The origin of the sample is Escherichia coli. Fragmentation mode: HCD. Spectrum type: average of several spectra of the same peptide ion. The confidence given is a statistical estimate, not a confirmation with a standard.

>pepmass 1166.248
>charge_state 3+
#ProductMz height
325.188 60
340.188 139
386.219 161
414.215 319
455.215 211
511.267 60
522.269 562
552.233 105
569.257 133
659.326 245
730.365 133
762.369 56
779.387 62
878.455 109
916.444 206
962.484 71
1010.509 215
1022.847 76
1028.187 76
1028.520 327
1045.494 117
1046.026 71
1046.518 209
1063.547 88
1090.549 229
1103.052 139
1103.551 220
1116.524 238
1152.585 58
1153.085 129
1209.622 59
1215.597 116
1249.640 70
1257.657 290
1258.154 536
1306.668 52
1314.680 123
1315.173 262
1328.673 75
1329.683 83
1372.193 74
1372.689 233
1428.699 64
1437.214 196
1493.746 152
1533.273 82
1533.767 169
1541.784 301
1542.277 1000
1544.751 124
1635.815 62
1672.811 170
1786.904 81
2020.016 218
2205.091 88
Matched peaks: 1542.277 y(27)(2+); 522.269 y(4); 1258.154 y(22)(2+); 414.215 b(4); 1315.173 y(23)(2+); 659.326 y(5); 1116.524 y(9); 1372.689 y(24)(2+); 1090.549 y(28)(3+); 1103.551 y(19)(2+); 2020.016 y(17); 1010.509 y(17)(2+); 455.215 PLED internal; 916.444 y(7); 1437.214 y(25)(2+); 1672.811 y(14); 1533.767 y(27)-17(2+); 386.219 a(4); 1493.746 y(26)(2+); 340.188 PLE internal; 730.365 y(6); 569.257 PLEDN internal; 1153.085 y(20)(2+); 1544.751 y(13); 1045.494 y(8); 1215.597 y(10); 1329.683 y(11) iso1; 1533.273 y(27)-18(2+); 1328.673 y(11); 1046.026 y(18)(2+); 1249.640 y(22)-17(2+); 1428.699 y(25)-17(2+); 511.267 b(5); 325.188 NPL internal; 1209.622 y(21)(2+); 1306.668 y(23)-17(2+)
Match: AGVWPLEDNPLVN(deam)APHIQSELVAEWAHPYSR
Certainty: toss-up
Next best: AGVWPLEDN(deam)PLVNAPHIQSELVAEWAHPYSR, toss-up
Same sequence; the site is what is uncertain.
Protein: Glycine dehydrogenase (decarboxylating) (gcvP, P33195) | Protein positions: 887-917 | Protein's organism: Escherichia coli